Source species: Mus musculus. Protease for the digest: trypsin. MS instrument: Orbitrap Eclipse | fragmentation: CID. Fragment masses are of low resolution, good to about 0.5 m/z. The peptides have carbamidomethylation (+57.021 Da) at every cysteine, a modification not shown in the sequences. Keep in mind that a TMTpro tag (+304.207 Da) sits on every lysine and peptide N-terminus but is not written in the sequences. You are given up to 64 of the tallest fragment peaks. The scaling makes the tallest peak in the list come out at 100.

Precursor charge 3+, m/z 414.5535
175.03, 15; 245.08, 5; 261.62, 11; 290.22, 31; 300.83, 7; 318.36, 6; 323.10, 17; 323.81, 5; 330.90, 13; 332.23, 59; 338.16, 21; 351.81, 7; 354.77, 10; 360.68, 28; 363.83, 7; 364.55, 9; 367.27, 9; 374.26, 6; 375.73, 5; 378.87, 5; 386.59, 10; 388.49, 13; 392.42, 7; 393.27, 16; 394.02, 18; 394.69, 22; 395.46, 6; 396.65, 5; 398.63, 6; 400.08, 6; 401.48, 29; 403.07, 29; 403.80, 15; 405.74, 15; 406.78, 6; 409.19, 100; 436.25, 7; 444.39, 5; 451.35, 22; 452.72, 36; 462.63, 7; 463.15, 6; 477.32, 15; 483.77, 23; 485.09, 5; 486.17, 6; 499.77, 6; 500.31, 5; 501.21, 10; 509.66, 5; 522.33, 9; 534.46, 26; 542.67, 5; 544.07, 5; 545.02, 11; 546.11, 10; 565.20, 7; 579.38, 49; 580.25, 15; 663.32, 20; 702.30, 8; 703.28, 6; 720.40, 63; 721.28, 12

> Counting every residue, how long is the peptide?
Residue count: 8.

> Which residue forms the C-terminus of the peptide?
Arginine (R).

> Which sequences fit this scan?
- NDEGIAYR (very strong, 99%)

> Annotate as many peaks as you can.
- 175.03: y(1)
- 261.62: y(4)^2
- 290.22: y(5)^2
- 332.23: b(3)^2
- 338.16: y(2)
- 354.77: y(6)^2
- 360.68: b(4)^2
- 409.19: y(3)
- 452.72: b(6)^2
- 522.33: y(4)
- 534.46: b(7)^2 or b(2)
- 579.38: y(5)
- 580.25: y(5) isotope
- 663.32: b(3)
- 720.40: b(4)
- 721.28: b(4) isotope

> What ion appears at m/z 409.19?
m/z 409.19 is due to y(3), that is, the last 3 residues (AYR), charge 1+.

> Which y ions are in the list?
y1, y2, y3, y4, y5 and y6.

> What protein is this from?
Peroxiredoxin-2 (Prdx2, Q61171), residues 120 to 127.

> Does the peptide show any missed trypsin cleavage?
It has none.